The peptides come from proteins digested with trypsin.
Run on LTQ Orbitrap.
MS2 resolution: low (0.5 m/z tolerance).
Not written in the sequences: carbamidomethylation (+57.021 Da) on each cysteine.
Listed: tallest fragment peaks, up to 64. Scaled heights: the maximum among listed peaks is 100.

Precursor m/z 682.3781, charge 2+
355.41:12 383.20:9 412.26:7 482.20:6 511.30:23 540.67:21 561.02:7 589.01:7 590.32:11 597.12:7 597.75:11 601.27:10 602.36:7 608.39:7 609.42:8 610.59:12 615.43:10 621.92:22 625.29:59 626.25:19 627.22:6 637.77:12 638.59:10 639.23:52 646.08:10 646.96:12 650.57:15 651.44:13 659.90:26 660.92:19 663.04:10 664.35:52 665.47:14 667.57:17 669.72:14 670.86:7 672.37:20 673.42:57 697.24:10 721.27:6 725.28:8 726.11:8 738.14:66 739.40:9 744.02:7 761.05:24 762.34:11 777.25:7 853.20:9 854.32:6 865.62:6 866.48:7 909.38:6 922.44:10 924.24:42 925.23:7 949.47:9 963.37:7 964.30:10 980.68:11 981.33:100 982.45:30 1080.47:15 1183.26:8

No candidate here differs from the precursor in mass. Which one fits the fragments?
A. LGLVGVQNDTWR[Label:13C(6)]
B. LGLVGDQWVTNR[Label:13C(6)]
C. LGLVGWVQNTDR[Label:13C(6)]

Best fit: C

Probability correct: 99%
Assignments: y8+ at 981.33, y6+ at 738.14, parent-H2O++ at 673.42, y5+ at 639.23, y7+ at 924.24, y8+ isotope at 982.45, y4+ at 511.30, y9++ at 540.67, y9+ at 1080.47, y8-NH3+ at 964.30, b4+ at 383.20, b8+ at 853.20, b9-H2O+ at 949.47, b7+ at 725.28, a5+ at 412.26, y7+ isotope at 925.23, b6-H2O+ at 608.39, y8-H2O+ at 963.37, y6-NH3+ at 721.27, b8+ isotope at 854.32, y8-H2O++ at 482.20